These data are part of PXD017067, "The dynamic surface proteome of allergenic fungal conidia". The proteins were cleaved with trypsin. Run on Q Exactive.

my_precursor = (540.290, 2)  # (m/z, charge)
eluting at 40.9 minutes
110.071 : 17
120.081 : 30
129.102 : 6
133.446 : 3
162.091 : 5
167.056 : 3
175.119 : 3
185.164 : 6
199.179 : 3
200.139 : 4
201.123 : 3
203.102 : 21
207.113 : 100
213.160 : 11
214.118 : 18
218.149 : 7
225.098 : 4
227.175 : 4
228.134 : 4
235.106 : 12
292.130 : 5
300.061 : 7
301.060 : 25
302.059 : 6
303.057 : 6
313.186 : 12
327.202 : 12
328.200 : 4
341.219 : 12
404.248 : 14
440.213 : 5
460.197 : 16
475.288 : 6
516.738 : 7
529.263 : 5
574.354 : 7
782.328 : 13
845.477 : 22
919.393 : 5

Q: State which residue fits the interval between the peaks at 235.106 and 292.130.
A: The step is 57.024; glycine (G) has residue mass 57.021 and matches it.

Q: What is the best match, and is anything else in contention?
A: SFGDVVASVAK 0.99

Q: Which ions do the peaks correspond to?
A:
m/z 120.081: F immonium
m/z 129.102: y1-H2O
m/z 200.139: y2-H2O
m/z 201.123: y2-NH3
m/z 207.113: a2
m/z 218.149: y2
m/z 235.106: b2
m/z 292.130: b3
m/z 404.248: y4
m/z 475.288: y5
m/z 574.354: y6
m/z 845.477: y9

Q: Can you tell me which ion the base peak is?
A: m/z 207.113 = a2; the first 2 residues (SF), charge 1+, minus CO.

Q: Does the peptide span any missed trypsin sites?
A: None were missed.

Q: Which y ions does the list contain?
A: y2, y4, y5, y6 and y9.